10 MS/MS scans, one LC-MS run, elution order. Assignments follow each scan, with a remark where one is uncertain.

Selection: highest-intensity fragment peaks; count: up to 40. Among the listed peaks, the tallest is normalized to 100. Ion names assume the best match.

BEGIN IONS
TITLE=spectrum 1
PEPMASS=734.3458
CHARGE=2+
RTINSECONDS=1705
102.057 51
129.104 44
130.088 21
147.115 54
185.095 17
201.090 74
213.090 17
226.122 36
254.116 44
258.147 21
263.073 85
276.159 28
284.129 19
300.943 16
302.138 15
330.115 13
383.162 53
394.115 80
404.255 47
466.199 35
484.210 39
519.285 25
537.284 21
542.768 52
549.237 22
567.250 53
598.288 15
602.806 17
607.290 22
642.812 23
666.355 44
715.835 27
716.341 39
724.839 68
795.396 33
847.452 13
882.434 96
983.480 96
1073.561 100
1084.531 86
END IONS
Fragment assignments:
147.115: y1
1073.561: y9
537.284: y9++
602.806: y10++
263.073: b2
394.115: b3
129.104: y1-H2O
130.088: y1-NH3
330.115: b3-CH4SO
724.839: prec-H2O++
102.057: Imm-E
Call: M(+15.99)DMPESEENLKK picked at isotope +1
Est. probability: 0.70
Precursor neutral mass: 1466.677 Da (M+1 peak)

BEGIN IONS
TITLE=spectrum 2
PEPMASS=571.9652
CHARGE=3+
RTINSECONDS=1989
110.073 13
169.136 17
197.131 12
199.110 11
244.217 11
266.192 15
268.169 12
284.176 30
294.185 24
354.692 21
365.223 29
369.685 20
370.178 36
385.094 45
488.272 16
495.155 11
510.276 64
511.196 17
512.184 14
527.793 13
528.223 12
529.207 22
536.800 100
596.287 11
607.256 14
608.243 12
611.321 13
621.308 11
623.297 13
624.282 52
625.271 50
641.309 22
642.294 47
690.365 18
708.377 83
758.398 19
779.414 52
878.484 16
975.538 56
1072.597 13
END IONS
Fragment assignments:
284.176: y2
510.276: y4
611.321: y5
708.377: y6
354.692: y6++
779.414: y7
878.484: y8
975.538: y9
488.272: y9++
1072.597: y10
536.800: y10++
529.207: b5
642.294: b6
690.365: y6-H2O
527.793: y10-H2O++
511.196: b5-H2O
512.184: b5-NH3
624.282: b6-H2O
625.271: b6-NH3
169.136: internal PV-CO
197.131: internal PV
199.110: internal PT
268.169: internal PVA
294.185: internal PPV
365.223: internal PPVA
110.073: Imm-H
Call: QNN(+0.98)GNIPPVAPTPEHK
Est. probability: 0.75
Not ruled out: QN(+0.98)NGNIPPVAPTPEHK, 0.10; QNNGN(+0.98)IPPVAPTPEHK, 0.05
Same sequence; the site is what is uncertain.
Organism: Carnobacterium divergens; Precursor neutral mass: 1712.874 Da

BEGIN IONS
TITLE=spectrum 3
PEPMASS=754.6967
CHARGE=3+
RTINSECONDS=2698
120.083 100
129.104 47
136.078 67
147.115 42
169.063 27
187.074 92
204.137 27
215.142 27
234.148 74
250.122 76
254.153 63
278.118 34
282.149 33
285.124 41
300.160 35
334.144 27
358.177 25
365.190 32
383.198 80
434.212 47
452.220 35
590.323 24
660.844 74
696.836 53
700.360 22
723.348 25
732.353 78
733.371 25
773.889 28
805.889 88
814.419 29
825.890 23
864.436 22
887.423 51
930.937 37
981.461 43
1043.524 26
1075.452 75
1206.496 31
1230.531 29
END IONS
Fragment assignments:
147.115: y1
234.148: y2
590.323: y5
814.419: y7
1043.524: y9
696.836: y12++
732.353: y13++
805.889: y14++
887.423: y15++
930.937: y16++
981.461: y17++
187.074: b2
300.160: b3
129.104: y1-H2O
723.348: y13-H2O++
773.889: y14-CH4SO++
169.063: b2-H2O
282.149: b3-H2O
383.198: b4-H2O
215.142: internal IT
120.083: Imm-F
136.078: Imm-Y
Call: EGITSYFATTM(+15.99)TQSHENISK picked at isotope +1
Est. probability: 0.99
Intensity explained: 61%; Organism: Carnobacterium divergens; Precursor neutral mass: 2261.068 Da (M+1 peak); Order not shown by the fragments: E1-G2, T9-M11, T12-Q13, S14-H15, E16-I18

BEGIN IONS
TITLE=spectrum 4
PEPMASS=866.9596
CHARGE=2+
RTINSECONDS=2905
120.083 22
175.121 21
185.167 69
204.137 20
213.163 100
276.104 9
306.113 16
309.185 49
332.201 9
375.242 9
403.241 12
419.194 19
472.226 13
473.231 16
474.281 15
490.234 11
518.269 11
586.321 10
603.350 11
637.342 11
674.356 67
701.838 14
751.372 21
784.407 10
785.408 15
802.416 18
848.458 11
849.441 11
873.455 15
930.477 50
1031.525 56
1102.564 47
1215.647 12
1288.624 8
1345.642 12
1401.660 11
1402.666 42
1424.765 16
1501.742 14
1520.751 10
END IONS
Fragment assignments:
175.121: y1
375.242: y3
674.356: y6
802.416: y7
873.455: y8
930.477: y9
1031.525: y10
1102.564: y11
1215.647: y12
1520.751: y14
213.163: b2
518.269: b4
784.407: y7-H2O
185.167: a2
306.113: internal SW(+31.99)
490.234: internal SW(+31.99)LA
Call: VLSW(+31.99)LATGAQPSDTVR
Est. probability: 0.90
Intensity explained: 57%; Organism: Carnobacterium divergens; Precursor neutral mass: 1731.905 Da; Order not shown by the fragments: V1-L2, S3-W4, P11-D13, T14-V15

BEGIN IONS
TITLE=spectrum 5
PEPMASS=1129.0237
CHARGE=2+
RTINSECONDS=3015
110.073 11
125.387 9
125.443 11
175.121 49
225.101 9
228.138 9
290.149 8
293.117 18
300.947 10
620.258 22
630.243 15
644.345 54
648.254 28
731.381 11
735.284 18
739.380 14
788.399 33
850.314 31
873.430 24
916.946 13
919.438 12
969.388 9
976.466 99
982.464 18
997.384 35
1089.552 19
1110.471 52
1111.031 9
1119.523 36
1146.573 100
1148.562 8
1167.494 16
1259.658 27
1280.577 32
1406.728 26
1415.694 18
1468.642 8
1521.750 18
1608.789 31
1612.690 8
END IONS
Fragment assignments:
175.121: y1
290.149: y2
644.345: y6
731.381: y7
788.399: y8
919.438: y9
976.466: y10
1089.552: y11
1146.573: y12
1259.658: y13
1406.728: y14
1521.750: y15
1608.789: y16
873.430: y17++
916.946: y18++
982.464: y19++
293.117: b2
648.254: b5
735.284: b6
850.314: b7
997.384: b8
1110.471: b9
1167.494: b10
1280.577: b11
1468.642: b13
1612.690: b15
630.243: b5-H2O
620.258: a5
969.388: a8
1119.523: prec-H2O++
225.101: internal SH
228.138: internal GIG
110.073: Imm-H
Call: YEMSHSDFIGIGMGSPGTVDR picked at isotope +1
Est. probability: 0.99
Intensity explained: 92%; Precursor neutral mass: 2256.033 Da (M+1 peak); Order not shown by the fragments: Y1-E2, P16-V19

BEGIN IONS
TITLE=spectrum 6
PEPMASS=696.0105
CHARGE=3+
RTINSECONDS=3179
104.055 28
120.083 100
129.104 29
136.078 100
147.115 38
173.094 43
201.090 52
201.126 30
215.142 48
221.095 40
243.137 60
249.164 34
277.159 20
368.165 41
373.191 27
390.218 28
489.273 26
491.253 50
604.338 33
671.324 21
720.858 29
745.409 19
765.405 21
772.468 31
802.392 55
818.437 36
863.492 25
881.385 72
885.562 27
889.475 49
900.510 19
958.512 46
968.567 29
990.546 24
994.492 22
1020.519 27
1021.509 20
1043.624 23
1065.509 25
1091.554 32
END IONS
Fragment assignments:
147.115: y1
491.253: y5
604.338: y6
818.437: y8
889.475: y9
1020.519: y10
1091.554: y11
881.385: b9
1065.509: b11
129.104: y1-H2O
368.165: b7-H2O++
104.055: Imm-M
Call: GHLSNEDGAIAMADVLGDATK picked at isotope +1
Est. probability: 0.90
Intensity explained: 31%; Precursor neutral mass: 2085.010 Da (M+1 peak); Order not shown by the fragments: G1-A9, D14-V15, G17-T20

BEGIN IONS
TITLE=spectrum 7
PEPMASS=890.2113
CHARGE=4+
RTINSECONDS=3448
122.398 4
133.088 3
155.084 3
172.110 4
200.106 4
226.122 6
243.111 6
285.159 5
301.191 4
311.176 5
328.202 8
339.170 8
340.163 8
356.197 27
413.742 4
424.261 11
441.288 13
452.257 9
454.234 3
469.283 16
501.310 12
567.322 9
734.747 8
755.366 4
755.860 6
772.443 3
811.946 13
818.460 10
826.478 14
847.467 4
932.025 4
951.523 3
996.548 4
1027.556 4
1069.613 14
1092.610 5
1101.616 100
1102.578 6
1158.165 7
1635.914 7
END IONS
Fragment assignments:
501.310: y5
826.478: y8
413.742: y8++
200.106: b2
172.110: a2
Call: QAPQNPFYSQTVAFSHYNHLSAQLPIDPLSGK picked at isotope +2
Est. probability: 0.55
Precursor neutral mass: 3556.816 Da (M+2 peak)

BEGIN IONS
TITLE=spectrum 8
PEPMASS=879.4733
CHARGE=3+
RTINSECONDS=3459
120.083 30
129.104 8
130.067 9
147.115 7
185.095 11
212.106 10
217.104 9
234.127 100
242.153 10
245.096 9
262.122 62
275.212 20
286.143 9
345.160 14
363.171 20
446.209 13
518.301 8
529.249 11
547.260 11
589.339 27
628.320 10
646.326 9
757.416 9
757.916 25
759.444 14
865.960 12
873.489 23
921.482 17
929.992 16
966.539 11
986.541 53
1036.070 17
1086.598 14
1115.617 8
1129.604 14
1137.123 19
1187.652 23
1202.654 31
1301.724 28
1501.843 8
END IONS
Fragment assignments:
147.115: y1
275.212: y2
518.301: y4
589.339: y5
759.444: y7
873.489: y8
1115.617: y10
1202.654: y11
1301.724: y12
1501.843: y14
865.960: y16++
929.992: y17++
986.541: y18++
1036.070: y19++
1086.598: y20++
1137.123: y21++
1187.652: y22++
262.122: b2
363.171: b3
129.104: y1-H2O
921.482: y17-NH3++
245.096: b2-NH3
345.160: b3-H2O
446.209: b4-H2O
547.260: b5-H2O
646.326: b6-H2O
234.127: a2
242.153: internal LQ
120.083: Imm-F
Call: NFTTTVLQNDSIVSEINGIAQDKK picked at isotope +1
Est. probability: 0.99
Intensity explained: 83%; Organism: Carnobacterium divergens; Precursor neutral mass: 2635.398 Da (M+1 peak); Order not shown by the fragments: N1-F2, N9-D10, S11-I12, E15-I16, G18-I19, Q21-D22

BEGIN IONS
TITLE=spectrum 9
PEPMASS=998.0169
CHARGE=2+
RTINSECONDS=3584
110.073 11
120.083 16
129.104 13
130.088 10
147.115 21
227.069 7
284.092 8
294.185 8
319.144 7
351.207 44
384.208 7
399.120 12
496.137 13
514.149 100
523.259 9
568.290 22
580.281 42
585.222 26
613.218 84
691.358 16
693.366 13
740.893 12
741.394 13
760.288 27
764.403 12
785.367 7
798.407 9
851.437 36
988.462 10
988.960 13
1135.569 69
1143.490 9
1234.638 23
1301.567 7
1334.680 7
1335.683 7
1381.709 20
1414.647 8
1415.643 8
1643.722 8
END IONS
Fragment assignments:
1334.680: y11
319.144: b3
120.083: Imm-F
1335.683: y11 13C
Call: GFNVEISNDEFIQLVNR picked at isotope +1
Est. probability: 0.30
Not ruled out: EYAHIM(+15.99)LQSHRRYFK, 0.20
More than one sequence is compatible with the scan.
Precursor neutral mass: 1994.019 Da (M+1 peak)

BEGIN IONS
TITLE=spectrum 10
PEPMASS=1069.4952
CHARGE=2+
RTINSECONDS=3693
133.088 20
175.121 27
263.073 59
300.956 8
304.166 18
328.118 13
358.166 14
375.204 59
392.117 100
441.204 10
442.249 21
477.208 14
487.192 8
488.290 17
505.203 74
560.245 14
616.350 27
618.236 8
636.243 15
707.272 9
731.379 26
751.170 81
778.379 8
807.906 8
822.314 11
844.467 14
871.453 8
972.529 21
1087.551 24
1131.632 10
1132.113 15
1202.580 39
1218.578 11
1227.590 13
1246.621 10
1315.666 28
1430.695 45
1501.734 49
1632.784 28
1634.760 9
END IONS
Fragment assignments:
175.121: y1
304.166: y2
375.204: y3
488.290: y4
616.350: y5
731.379: y6
844.467: y7
972.529: y8
1087.551: y9
1202.580: y10
1315.666: y11
1430.695: y12
1501.734: y13
1632.784: y14
263.073: b2
392.117: b3
505.203: b4
636.243: b5
822.314: b7
328.118: b3-CH4SO
441.204: b4-CH4SO
487.192: b4-H2O
618.236: b5-H2O
477.208: a4
358.166: internal DEL
Call: M(+15.99)DELMADLDDQLDQIAER picked at isotope +1
Est. probability: 0.99
Intensity explained: 75%; Precursor neutral mass: 2136.976 Da (M+1 peak); Order not shown by the fragments: M1-D2

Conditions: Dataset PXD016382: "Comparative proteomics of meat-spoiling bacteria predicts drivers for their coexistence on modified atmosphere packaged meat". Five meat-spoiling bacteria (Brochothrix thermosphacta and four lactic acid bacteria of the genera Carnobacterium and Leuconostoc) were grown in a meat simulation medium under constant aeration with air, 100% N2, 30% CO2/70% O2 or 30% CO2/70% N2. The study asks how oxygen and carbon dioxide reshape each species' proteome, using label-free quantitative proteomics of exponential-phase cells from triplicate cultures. Peptides were produced with trypsin as the protease. The fragmentation method was HCD, and the measurements were made on Q Exactive HF-X.